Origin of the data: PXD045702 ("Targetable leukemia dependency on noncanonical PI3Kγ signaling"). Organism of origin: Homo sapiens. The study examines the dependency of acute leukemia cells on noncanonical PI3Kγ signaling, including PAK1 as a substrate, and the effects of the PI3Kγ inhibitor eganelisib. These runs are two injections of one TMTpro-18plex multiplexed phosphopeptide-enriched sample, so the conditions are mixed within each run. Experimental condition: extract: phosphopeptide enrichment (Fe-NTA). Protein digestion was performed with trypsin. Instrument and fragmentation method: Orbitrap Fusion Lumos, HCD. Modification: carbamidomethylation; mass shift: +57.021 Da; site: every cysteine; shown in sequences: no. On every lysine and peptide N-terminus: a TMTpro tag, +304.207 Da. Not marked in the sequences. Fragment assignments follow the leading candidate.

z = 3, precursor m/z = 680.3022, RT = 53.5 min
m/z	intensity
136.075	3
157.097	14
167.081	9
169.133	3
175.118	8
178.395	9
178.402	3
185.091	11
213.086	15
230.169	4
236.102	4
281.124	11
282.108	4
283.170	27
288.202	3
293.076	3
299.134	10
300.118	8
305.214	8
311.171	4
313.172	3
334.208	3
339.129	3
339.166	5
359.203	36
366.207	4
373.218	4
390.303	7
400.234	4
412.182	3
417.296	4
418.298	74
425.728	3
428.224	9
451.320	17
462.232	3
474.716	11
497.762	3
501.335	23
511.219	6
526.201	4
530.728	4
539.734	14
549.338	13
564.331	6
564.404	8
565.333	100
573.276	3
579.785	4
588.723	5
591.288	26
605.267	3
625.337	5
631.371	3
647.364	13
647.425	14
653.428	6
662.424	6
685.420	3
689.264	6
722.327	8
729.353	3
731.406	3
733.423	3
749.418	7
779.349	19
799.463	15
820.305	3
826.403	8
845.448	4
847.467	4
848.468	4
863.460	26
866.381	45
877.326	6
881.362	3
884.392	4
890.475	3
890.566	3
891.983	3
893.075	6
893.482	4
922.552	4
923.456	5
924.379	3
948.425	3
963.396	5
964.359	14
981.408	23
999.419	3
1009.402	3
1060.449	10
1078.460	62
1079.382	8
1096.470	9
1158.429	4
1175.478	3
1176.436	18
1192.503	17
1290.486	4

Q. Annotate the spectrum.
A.
y(1) +R: 175.118
y(3) +PS: 359.203
y(4) +S[Phospho]: 526.201
y(5) +Y: 689.264
y(6) +M: 820.305
y(7) +G: 877.326
y(8) +S: 964.359
y(9) +D: 1079.382
y(10) +P: 1176.436
y(10)++: 588.723
y(11) +N: 1290.486
b(1) +L: 418.298
b(2) +M[Oxidation]: 565.333
b(4) +PS: 749.418
b(5) +N: 863.460
y(4)-H3PO4: 428.224
y(5)-H3PO4: 591.288
y(6)-H3PO4: 722.327
y(7)-H3PO4: 779.349
y(8)-H3PO4: 866.381
y(9)-H3PO4: 981.408
y(10)-H3PO4: 1078.460
y(10)-H2O: 1158.429
y(10)-H3PO4++: 539.734
y(11)-H3PO4: 1192.503
b(2)-CH4SO: 501.335
b(4)-CH4SO: 685.420
b(4)-H2O: 731.406
b(5)-CH4SO: 799.463
b(5)-H2O: 845.448
a(1): 390.303
PS-CO internal: 157.097
PS-H2O internal: 167.081
PS internal: 185.091
PD internal: 213.086
PSN-H2O internal: 281.124
PDS-H2O internal: 282.108
PSN internal: 299.134
PDS internal: 300.118
immonium Y: 136.075
cleaved tag: 305.214

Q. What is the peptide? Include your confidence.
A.
#1 LM[Oxidation]PSNPDSGMYS[Phospho]PSR (near certain)